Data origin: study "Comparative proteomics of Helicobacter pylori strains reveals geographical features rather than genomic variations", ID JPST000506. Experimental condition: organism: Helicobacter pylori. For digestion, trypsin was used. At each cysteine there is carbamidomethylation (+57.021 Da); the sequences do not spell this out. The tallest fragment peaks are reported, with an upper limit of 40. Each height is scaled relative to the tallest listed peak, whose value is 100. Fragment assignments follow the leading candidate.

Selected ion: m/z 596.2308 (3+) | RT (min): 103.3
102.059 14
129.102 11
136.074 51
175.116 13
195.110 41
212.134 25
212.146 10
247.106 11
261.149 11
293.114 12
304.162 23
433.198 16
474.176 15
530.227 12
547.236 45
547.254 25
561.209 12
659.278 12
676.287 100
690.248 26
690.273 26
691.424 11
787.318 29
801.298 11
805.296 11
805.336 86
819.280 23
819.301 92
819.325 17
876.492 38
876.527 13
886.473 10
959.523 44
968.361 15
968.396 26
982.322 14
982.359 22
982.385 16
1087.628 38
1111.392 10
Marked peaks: {"175.116": "y1", "304.162": "y2", "433.198": "y3", "547.254": "y4", "676.287": "y5", "805.336": "y6", "968.396": "y7", "474.176": "b4", "561.209": "b5", "690.248": "b6", "819.301": "b7", "982.359": "b8", "1111.392": "b9", "530.227": "y4-17", "787.318": "y6-18", "801.298": "b7-18", "293.114": "internal EY", "136.074": "imm Y"}
Sequence: KDDDSEEYEENEER (0.99)
Modifications: none
Formula: C70H103N19O36
Monoisotopic mass: 1785.6813 Da
Mass error: -6.0 ppm
Backbone bonds with an ion: 10 of 13